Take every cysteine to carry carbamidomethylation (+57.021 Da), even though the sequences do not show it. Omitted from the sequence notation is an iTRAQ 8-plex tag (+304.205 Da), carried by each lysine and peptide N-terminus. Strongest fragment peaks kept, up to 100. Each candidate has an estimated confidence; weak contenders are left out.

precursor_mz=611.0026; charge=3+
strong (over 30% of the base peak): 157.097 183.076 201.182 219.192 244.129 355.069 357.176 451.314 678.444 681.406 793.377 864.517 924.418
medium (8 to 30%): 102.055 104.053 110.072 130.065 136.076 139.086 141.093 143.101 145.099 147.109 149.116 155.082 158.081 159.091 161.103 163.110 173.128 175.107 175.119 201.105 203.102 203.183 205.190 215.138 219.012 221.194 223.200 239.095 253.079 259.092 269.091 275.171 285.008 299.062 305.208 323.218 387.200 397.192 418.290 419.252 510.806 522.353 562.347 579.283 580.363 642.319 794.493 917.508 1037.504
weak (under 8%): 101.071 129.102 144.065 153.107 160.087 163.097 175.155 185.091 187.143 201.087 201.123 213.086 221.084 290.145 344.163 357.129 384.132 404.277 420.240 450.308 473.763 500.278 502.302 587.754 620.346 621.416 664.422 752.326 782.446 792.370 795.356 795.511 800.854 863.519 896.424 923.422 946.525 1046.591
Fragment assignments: {"y1 +K": 451.314, "y2 +E": 580.363, "y3 +T": 681.406, "y4 +I": 794.493, "b1 +N": 419.252, "b2 +C": 579.283, "b4 +VD": 793.377, "b5 +M": 924.418, "b6 +I": 1037.504, "y2-H2O": 562.347, "y6-H2O++": 510.806, "a5": 896.424, "immonium E": 102.055, "immonium M": 104.053}
Interpretation: NCVDMIITEK
Estimated confidence: 99%
Modified residues: only the fixed ones; Bonds covered: 8 of 9; Protein: Succinyl-CoA:3-ketoacid-coenzyme A transferase (C7M84_012524, A0A423U9Z2); Species: Penaeus vannamei; Precursor neutral mass: 1829.986 Da; Order not shown by the fragments: V3-D4

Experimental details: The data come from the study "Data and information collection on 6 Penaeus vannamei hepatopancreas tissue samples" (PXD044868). The sample was obtained from Penaeus vannamei. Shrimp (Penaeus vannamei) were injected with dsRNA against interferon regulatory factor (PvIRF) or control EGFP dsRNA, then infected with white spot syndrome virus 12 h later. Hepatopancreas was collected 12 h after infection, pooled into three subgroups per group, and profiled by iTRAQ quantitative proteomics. Hepatopancreas protein extraction, iTRAQ labelling of pooled subgroups (3 per group), LC-MS/MS on a Q Exactive HF. Conditions of this sample: material: hepatopancreas; treatment: white spot syndrome virus infection; time: 12 h post infection. The sample was digested using trypsin. Instrument | Q Exactive HF.